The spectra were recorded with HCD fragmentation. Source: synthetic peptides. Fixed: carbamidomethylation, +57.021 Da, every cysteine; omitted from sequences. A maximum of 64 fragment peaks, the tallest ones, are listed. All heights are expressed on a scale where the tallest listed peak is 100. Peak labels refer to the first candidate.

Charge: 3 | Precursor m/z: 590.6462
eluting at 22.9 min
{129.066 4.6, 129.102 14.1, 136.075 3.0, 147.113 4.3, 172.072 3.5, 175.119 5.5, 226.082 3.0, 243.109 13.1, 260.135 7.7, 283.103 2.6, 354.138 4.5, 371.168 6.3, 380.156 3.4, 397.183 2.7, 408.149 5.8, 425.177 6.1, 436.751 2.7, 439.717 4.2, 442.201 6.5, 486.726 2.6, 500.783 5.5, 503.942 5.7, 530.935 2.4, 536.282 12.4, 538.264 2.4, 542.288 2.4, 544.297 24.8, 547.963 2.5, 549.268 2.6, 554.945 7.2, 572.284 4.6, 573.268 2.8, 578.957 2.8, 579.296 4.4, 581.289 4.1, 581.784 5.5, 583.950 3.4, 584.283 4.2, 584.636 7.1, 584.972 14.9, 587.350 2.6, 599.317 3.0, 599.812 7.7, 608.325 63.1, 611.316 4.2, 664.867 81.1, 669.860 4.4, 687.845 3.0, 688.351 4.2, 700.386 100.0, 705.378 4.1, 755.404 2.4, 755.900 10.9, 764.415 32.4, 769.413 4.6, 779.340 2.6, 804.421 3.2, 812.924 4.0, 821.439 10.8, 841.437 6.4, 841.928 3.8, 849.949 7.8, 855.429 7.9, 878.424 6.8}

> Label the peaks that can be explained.
175.119 y(1)
587.350 y(5)
436.751 y(7)²⁺
500.783 y(8)²⁺
544.297 y(9)²⁺
608.325 y(10)²⁺
664.867 y(11)²⁺
700.386 y(12)²⁺
764.415 y(13)²⁺
821.439 y(14)²⁺
547.963 y(14)³⁺
849.949 y(15)²⁺
129.066 b(2)
243.109 b(3)
371.168 b(4)
442.201 b(5)
599.317 y(10)-H2O²⁺
599.812 y(10)-NH3²⁺
755.404 y(13)-H2O²⁺
755.900 y(13)-NH3²⁺
812.924 y(14)-NH3²⁺
841.437 y(15)-NH3²⁺
226.082 b(3)-NH3
354.138 b(4)-NH3
425.177 b(5)-NH3
538.264 b(6)-NH3
584.972 precursor-NH3³⁺
172.072 GN internal

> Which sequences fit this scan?
AGNQAIQSQREAVLER - high, 99%